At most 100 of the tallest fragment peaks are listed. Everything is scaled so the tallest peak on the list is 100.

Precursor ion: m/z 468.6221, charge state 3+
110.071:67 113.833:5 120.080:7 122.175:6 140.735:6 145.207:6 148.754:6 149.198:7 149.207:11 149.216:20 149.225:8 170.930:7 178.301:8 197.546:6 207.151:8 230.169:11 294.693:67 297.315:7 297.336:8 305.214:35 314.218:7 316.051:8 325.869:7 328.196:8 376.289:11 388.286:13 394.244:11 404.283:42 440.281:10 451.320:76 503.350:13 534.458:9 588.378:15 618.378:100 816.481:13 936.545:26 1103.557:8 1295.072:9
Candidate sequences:
#1 [TMTpro]-VVDPTHK[TMTpro] | 95%
Formula: C51[13C]14H108N12[15N]4O17 | Precursor mass error: +1.1 ppm | Share of listed intensity explained: 63% | Bonds covered: 5 of 6 | Stretches of unproven order: P4-T5
Fragment assignments: 451.32 [y1] | 588.38 [y2] | 294.69 [y2^2+] | 404.28 [b1] | 503.35 [b2] | 618.38 [b3] | 816.48 [b5] | 376.29 [a1] | 110.07 [imm. H] | 305.21 [whole tag]

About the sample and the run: The sample originates from Mus musculus. Digestion: trypsin. Instrument for these spectra: Orbitrap Fusion Lumos.